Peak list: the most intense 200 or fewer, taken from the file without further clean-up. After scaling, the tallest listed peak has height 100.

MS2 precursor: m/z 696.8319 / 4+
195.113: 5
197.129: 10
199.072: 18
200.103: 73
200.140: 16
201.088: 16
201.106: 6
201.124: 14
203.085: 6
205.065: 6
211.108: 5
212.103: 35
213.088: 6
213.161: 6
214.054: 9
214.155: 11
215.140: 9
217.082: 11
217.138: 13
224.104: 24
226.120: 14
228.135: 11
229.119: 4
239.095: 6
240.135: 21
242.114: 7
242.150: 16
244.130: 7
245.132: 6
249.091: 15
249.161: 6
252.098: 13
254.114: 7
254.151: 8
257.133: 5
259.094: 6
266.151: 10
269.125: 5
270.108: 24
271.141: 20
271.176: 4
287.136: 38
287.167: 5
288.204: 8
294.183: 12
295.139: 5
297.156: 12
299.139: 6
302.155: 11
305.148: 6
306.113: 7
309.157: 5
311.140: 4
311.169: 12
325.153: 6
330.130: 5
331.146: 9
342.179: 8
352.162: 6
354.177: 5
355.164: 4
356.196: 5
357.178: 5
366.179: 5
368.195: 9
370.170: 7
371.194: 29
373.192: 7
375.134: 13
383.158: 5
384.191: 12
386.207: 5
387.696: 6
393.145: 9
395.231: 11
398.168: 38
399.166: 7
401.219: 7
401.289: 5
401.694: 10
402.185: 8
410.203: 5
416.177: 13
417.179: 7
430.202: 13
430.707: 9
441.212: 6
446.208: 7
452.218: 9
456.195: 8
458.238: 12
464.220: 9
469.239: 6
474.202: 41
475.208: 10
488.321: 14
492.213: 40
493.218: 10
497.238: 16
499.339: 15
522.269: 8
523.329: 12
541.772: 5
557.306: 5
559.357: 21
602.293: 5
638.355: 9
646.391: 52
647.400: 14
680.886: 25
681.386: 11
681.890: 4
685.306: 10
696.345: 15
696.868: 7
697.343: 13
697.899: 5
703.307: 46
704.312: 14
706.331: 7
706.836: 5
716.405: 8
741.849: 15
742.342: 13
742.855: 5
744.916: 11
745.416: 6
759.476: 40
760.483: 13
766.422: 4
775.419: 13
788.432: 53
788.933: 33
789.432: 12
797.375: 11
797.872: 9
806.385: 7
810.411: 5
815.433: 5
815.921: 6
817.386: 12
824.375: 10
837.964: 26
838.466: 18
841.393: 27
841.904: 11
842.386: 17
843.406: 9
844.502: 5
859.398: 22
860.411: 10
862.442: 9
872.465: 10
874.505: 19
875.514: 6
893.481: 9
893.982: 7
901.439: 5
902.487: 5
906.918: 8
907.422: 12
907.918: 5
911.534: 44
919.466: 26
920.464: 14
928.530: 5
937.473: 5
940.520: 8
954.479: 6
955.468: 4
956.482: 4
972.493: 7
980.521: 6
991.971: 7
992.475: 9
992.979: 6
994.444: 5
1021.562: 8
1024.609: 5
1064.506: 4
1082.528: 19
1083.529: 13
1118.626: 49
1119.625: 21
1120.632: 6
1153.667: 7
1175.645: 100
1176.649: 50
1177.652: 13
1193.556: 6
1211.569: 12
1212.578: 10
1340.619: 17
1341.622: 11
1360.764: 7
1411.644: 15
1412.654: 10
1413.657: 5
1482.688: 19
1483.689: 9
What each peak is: y2 (294.183) | y3 (395.231) | y4 (523.329) | y5 (638.355) | y6 (775.419) | y7 (862.442) | y8 (919.466) | y9 (1082.528) | y9(2+) (541.772) | y10 (1211.569) | y11 (1340.619) | y12 (1411.644) | y12(2+) (706.331) | y13 (1482.688) | y13(2+) (741.849) | y15(2+) (841.393) | y16(2+) (906.918) | y18(2+) (991.971) | b2 (249.091) | b3 (306.113) | b4 (393.145) | b5 (492.213) | b7 (703.307) | b9 (859.398) | b10 (972.493) | b23(3+) (797.375) | y5-NH3(2+) (311.169) | y9-H2O (1064.506) | y10-H2O (1193.556) | b3-CH4SO (242.114) | b4-H2O (375.134) | b5-H2O (474.202) | b7-H2O (685.306) | b9-NH3 (842.386) | b10-H2O (954.479) | b10-NH3 (955.468) | a5 (464.220) | internal-GSV-H2O (226.120) | internal-GSV (244.130) | internal-NVG (271.141) | internal-GLM (302.155) | internal-AEE (330.130) | internal-MAQ (331.146) | internal-AQAA (342.179) | internal-PNVG (368.195) | internal-GLMA (373.192) | internal-MAQA (402.185) | b5-H2O iso1 (475.208) | b5 iso1 (493.218) | b7 iso1 (704.312) | y12(2+) iso1 (706.836) | y16(2+) iso1 (907.422) | y16(2+) iso2 (907.918) | y8 iso1 (920.464) | y18(2+) iso1 (992.475) | y18(2+) iso2 (992.979) | y9 iso1 (1083.529) | y10 iso1 (1212.578) | y11 iso1 (1341.622) | y12 iso1 (1412.654) | y12 iso2 (1413.657) | y13 iso1 (1483.689)
Match: TM(+15.99)GSVPNVGLMAQAAEEYGSHDKTFK (99%)
Monoisotopic mass: 2783.2895 Da; Precursor mass error: +3.2 ppm; Bonds covered: 21 of 25; Order not shown by the fragments: T1-M2, P6-N7, A12-Q13, F25-K26

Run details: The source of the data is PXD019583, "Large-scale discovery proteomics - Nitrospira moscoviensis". The material is from Nitrospira moscoviensis. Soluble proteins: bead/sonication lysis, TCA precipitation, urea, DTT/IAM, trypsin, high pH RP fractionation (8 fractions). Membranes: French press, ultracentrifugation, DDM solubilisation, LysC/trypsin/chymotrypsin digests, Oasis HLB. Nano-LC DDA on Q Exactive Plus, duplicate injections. Proteins were proteolysed with trypsin.